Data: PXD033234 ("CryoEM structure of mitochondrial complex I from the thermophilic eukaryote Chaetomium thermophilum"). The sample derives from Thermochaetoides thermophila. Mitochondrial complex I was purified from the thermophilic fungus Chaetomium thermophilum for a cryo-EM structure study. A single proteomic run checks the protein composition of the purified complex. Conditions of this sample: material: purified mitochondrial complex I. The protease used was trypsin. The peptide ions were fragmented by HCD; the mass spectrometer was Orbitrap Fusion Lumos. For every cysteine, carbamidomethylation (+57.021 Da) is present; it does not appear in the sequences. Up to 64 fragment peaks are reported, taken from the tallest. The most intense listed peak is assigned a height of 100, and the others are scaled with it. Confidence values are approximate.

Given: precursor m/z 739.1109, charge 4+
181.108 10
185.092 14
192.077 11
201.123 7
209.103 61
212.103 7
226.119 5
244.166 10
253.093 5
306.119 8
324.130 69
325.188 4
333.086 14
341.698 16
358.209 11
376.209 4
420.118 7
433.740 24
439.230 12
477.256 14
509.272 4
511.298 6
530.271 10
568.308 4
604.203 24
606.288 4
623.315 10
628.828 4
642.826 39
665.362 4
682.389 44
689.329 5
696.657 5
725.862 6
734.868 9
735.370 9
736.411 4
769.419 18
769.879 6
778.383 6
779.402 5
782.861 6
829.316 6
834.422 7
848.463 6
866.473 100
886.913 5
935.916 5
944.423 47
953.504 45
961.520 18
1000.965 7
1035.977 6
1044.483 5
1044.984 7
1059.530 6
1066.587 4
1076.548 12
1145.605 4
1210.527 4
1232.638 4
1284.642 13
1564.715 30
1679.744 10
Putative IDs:
1. AHDPGTVRPQPQPSSCGDISPSPNINPK	99%
Chemical formula: C124H197N39O43S
Monoisotopic mass: 2952.4148 Da
Mass error: -0.1 ppm
Matched intensity: 85%
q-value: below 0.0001
Protein: Major facilitator superfamily (MFS) profile domain-containing protein (CTHT_0053030, G0SDU5)
Observed mass: 2952.414 Da
Order not shown by the fragments: A1-H2, P4-R8, P9-Q10, P11-Q12, P13-S14, C16-G17, P23-I25, P27-K28
Peak labels:
181.108 → a2+
185.092 → internal-PS
201.123 → internal-TV
209.103 → b2+
212.103 → internal-PN
226.119 → internal-PQ
244.166 → y2+
253.093 → internal-HD
306.119 → b3-H2O+
324.130 → b3+
325.188 → internal-PNI
333.086 → internal-CGD
341.698 → y6++
358.209 → y3+
376.209 → y7-H2O++
420.118 → internal-SCGD
433.740 → y8++
439.230 → internal-PNIN
477.256 → y9++
509.272 → internal-PSPNI
511.298 → internal-PGTVR
530.271 → b10++
568.308 → y5-NH3+
604.203 → internal-PSSCGD
623.315 → internal-PSPNIN
642.826 → b12++
665.362 → y6-NH3+
682.389 → y6+
696.657 → b20+++
725.862 → b14-H2O++
734.868 → b14++
735.370 → b14++ M+1
769.419 → y7+
778.383 → b15++
834.422 → b8+
848.463 → y8-H2O+
866.473 → y8+
886.913 → b17++
935.916 → b18-NH3++
944.423 → b18++
953.504 → y9+
1000.965 → b19++
1035.977 → b20-NH3++
1044.483 → b20++
1044.984 → b20++ M+1
1059.530 → b10+
1066.587 → y10+
1284.642 → b12+